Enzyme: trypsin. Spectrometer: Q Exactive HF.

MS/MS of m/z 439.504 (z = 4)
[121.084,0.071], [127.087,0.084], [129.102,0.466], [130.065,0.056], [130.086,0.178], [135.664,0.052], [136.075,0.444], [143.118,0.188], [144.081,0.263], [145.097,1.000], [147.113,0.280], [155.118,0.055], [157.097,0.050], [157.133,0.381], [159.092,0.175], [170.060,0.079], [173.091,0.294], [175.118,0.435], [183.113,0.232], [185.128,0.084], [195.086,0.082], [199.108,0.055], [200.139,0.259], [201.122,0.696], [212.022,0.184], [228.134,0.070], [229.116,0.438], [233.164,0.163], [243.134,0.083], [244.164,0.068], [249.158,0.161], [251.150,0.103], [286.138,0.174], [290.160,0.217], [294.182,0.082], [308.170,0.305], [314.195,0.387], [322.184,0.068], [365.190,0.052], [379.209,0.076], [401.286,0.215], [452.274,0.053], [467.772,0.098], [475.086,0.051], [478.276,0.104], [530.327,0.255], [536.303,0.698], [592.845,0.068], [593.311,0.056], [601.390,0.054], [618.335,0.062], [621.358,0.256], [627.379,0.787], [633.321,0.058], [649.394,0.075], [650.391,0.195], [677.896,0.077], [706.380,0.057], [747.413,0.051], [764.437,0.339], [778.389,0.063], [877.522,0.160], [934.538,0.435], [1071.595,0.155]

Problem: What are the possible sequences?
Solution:
  TAIDLGIHGLHPELIR - near certain, 99%

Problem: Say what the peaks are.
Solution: 175.118 [y(1)] | 401.286 [y(3)] | 530.327 [y(4)] | 627.379 [y(5)] | 314.195 [y(5)(2+)] | 764.437 [y(6)] | 877.522 [y(7)] | 934.538 [y(8)] | 467.772 [y(8)(2+)] | 1071.595 [y(9)] | 536.303 [y(9)(2+)] | 592.845 [y(10)(2+)] | 621.358 [y(11)(2+)] | 677.896 [y(12)(2+)] | 173.091 [b(2)] | 747.413 [y(6)-NH3] | 145.097 [a(2)] | 157.133 [int(AI-CO)] | 185.128 [int(AI)] | 195.086 [int(HG)] | 201.122 [int(ID-CO)] | 229.116 [int(ID)] | 243.134 [int(EL)] | 251.150 [int(IH)] | 286.138 [int(DLG)] | 308.170 [int(GIH)] | 365.190 [int(GIHG)]

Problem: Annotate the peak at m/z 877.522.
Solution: m/z 877.522 is identified as y(7), representing the last 7 residues (LHPELIR), charge 1+.

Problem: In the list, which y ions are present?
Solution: y1, y3, y4, y5, y6, y7, y8, y9, y10, y11 and y12.

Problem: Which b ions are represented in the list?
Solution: b2.